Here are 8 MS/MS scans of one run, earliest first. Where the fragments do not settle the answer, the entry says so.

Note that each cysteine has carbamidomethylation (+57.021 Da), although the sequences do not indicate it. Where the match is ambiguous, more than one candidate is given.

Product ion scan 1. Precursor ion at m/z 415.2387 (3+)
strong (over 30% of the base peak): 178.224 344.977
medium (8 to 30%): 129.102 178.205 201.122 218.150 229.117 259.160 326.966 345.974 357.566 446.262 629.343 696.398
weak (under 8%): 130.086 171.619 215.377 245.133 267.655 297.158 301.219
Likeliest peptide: KAK[+114.0429]DQLDIAK (less likely, 35%); alternatively K[+114.0429]AKDQLDIAK (less likely, 25%)
Too few site-determining ions to place the modification firmly.
Peaks accounted for (top candidate): y1-H2O (129.102), y4 (446.262), y2 (218.150), y2-NH3 (201.122), y1-NH3 (130.086)

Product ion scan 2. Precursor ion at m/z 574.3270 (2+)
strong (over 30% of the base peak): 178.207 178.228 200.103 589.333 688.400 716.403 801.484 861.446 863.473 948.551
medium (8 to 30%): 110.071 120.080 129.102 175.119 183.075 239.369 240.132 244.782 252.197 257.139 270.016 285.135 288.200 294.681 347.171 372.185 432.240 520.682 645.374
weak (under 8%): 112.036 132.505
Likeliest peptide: AQFLVEK[+114.0429]AK (highly likely, 95%)
Mods: a diglycine remnant of ubiquitin on K7; Calculated mass: 1146.6397 Da; Bond coverage: 4 of 8; Source protein: Prohibitin-2 (PHB2, Q99623)
Peaks accounted for: y7 (948.551), b2 (200.103), y6 (801.484), y5 (688.400), y4 (589.333), F immonium (120.080), b2-NH3 (183.075), b3 (347.171), y1-H2O (129.102)

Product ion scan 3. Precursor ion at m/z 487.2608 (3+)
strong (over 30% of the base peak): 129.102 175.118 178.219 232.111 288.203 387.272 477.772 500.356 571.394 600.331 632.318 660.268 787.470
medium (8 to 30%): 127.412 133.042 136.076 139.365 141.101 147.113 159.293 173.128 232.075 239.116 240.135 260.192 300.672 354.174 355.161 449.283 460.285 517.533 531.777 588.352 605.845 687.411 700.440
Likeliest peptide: ACQAK[+114.0429]SEALVLR (almost certain, 99%)
Mods: a diglycine remnant of ubiquitin on K5; Calculated mass: 1458.7613 Da; Bond coverage: 8 of 11; Source protein: Centriole and centriolar satellite protein OFD1 (OFD1, O75665)
Peaks accounted for: y5 (571.394), y4 (500.356), y3 (387.272), y7 (787.470), y1 (175.118), y2 (288.203), b2 (232.075), y6 (700.440), y10-H2O 2+ (605.845), C(cam) immonium (133.042)

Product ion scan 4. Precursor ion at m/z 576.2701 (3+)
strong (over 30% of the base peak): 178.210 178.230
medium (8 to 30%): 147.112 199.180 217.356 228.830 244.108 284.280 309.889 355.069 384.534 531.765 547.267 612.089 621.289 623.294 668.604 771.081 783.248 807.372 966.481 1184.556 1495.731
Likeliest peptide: LGEGEGSMTK[+114.0429]EEFAK (highly likely, 90%)
Mods: a diglycine remnant of ubiquitin on K10; Calculated mass: 1725.7880 Da; Bond coverage: 5 of 14; Source protein: Sorting nexin-5 (SNX5, Q9Y5X3)
Peaks accounted for: y7 (966.481), y9 (1184.556), y5 (623.294), y10 2+ (621.289), y1 (147.112)

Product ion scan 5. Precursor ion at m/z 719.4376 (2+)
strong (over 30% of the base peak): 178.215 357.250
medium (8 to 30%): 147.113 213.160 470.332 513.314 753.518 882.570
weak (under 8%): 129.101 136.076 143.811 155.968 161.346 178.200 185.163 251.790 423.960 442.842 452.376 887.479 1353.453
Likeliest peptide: EALK[+114.0429]EAVILPIK (highly likely, 90%)
Mods: a diglycine remnant of ubiquitin on K4; Calculated mass: 1436.8603 Da; Bond coverage: 5 of 11
Peaks accounted for: y3 (357.250), y8 (882.570), y7 (753.518), y4 (470.332), y1 (147.113), y1-H2O (129.101)

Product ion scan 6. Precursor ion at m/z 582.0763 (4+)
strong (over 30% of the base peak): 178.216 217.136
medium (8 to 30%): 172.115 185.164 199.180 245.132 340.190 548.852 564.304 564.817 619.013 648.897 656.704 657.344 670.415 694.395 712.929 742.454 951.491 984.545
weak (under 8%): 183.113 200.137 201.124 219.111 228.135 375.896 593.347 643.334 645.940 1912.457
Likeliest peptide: MLLGDEK[+114.0429]QSIVQAKPLEIAK (highly likely, 90%)
Mods: a diglycine remnant of ubiquitin on K7; Calculated mass: 2324.2774 Da; Bond coverage: 5 of 19; Source protein: E3 ubiquitin-protein ligase listerin (LTN1, O94822)
Peaks accounted for: a2 (217.136), y18 3+ (694.395), y6 (670.415), b2 (245.132), y12 2+ (648.897), y17 3+ (656.704), internal-PLE (340.190), y13 2+ (712.929), y17 2+ (984.545), y2-NH3 (201.124)

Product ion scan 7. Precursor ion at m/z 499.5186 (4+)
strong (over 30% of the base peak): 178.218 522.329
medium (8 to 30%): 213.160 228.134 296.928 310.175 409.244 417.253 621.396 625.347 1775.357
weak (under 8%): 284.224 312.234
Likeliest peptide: VQFHLK[+114.0429]NFDMVIVYK (highly likely, 90%)
Mods: a diglycine remnant of ubiquitin on K6; Calculated mass: 1994.0448 Da; Bond coverage: 6 of 14; Source protein: FACT complex subunit SPT16 (SUPT16H, Q9Y5B9)
Peaks accounted for: y4 (522.329), y2 (310.175), y3 (409.244), b2 (228.134), b5 (625.347), y5 (621.396), internal-VI (213.160)

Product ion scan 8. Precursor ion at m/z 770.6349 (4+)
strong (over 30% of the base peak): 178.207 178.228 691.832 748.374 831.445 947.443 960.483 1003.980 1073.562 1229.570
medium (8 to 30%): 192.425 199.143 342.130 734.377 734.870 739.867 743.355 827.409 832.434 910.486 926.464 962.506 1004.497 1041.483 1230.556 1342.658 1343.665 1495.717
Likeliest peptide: TK[+114.0429]IQNAVHCTDLPEDGLLEVQYFFK (highly likely, 90%)
Mods: a diglycine remnant of ubiquitin on K2; Calculated mass: 3078.5121 Da; Bond coverage: 6 of 24; Source protein: Nucleoside diphosphate kinase homolog 7 (NME7, Q9Y5B8)
Peaks accounted for: y7 (960.483), b12 2+ (748.374), b16 2+ (947.443), y6 (831.445), y8 (1073.562), b17 2+ (1003.980), b11 2+ (691.832), b12-NH3 2+ (739.867), internal-PED (342.130), b12 (1495.717)

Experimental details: This sample is of Homo sapiens origin. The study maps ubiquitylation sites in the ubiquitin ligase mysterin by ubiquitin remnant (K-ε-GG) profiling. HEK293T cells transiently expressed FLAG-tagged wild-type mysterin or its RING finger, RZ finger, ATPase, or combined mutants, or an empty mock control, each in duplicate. Experimental condition: strain: HEK293T; material: cells; genotype: mysterin RING finger mutant (H4014N) overexpression; extract: K-ε-GG ubiquitin remnant peptide enrichment. The peptides result from digestion with trypsin. Instrument used: Orbitrap Fusion Lumos. Fragmentation used: HCD.